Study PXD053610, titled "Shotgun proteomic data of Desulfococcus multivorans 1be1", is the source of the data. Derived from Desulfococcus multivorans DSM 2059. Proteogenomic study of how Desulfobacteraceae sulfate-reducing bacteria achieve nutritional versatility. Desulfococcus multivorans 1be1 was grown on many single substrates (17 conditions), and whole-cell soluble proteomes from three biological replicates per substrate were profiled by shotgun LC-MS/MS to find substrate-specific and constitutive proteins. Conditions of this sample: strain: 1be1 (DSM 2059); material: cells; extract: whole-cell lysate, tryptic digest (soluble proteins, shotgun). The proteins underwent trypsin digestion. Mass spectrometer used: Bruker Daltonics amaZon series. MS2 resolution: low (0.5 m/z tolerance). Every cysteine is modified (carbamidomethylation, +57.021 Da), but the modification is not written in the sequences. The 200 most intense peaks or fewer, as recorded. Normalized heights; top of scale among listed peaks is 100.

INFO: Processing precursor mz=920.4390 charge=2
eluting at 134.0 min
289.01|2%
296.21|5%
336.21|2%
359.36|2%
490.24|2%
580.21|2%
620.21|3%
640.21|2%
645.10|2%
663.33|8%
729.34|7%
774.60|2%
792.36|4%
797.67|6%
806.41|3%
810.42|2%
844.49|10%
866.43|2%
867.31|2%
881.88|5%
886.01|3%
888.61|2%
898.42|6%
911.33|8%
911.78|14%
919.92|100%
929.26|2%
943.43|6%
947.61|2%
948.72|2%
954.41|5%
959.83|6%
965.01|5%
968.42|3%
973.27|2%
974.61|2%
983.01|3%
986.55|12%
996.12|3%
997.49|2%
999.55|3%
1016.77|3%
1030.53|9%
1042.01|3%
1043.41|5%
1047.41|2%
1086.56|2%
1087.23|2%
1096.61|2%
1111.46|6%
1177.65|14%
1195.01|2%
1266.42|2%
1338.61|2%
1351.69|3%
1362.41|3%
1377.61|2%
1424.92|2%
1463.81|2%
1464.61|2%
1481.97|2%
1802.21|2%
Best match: MDSETVFGEDPAAMALR
Certainty: 99%
Competing matches: -
PTMs: none
Formula: C77H122N20O28S2
Explained intensity: 27%
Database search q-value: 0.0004
From protein: 1-(5-phosphoribosyl)-5-[(5-phosphoribosylamino)methylideneamino] imidazole-4-carboxamide isomerase (hisA, S7VE20)
Order taken from the database: M1-D2, S3-E4, T5-V6, G8-E9, P11-A13, A15-R17
Interpreted peaks:
359.36: y(3)
490.24: y(4)
663.33: b(6)
729.34: y(7)
792.36: b(7)-H2O
797.67: y(15)^2
810.42: b(7)
844.49: y(8)
911.78: parent-H2O^2
968.42: a(9)
1030.53: y(10)
1111.46: b(10)
1177.65: y(11)
1377.61: y(13)